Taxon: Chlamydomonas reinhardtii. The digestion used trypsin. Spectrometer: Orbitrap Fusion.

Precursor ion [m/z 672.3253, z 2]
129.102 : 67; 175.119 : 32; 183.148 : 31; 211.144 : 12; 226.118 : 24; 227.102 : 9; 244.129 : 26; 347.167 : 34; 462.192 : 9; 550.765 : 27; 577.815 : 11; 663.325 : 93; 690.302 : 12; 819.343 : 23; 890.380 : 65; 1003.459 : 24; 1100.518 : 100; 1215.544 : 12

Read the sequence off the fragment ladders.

The precursor is at m/z 672.3253, its charge is 2+, and its neutral mass is 1342.636 Da.

y-ion series, C-terminus onward, starting at 19.018 (water plus a proton):
y1 175.119: +156.101 = R
y3 347.167: +172.048 = a gap that could be D + G
y4 462.192: +115.025 = D
y6 690.302: +228.110 = a gap that could be D + L/I, or E + V, or M + P
y7 819.343: +129.041 = E
y8 890.380: +71.037 = A
y9 1003.459: +113.079 = L/I
y10 1100.518: +97.059 = P
y11 1215.544: +115.026 = D
Interval from the last y ion to the full peptide (MH+): 128.10 = K

Putting the steps together: KDPLAE<228.110>D<172.048>R. This is not a full sequence. Mass does not tell L from I, so L stands for either.

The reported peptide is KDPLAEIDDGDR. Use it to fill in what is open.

228.110 Da is ID, whose residues add up to 228.111.
172.048 Da is GD, whose residues add up to 172.048.
The peptide's calculated mass is 1342.636 Da.

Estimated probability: 0.99
Annotation: 175.119 = y1, 183.148 = internal PL-CO, 211.144 = internal PL, 226.118 = b2-H2O, 227.102 = b2-NH3, 244.129 = b2, 347.167 = y3, 462.192 = y4, 550.765 = y10++, 663.325 = p-H2O++, 690.302 = y6, 819.343 = y7, 890.380 = y8, 1003.459 = y9, 1100.518 = y10, 1215.544 = y11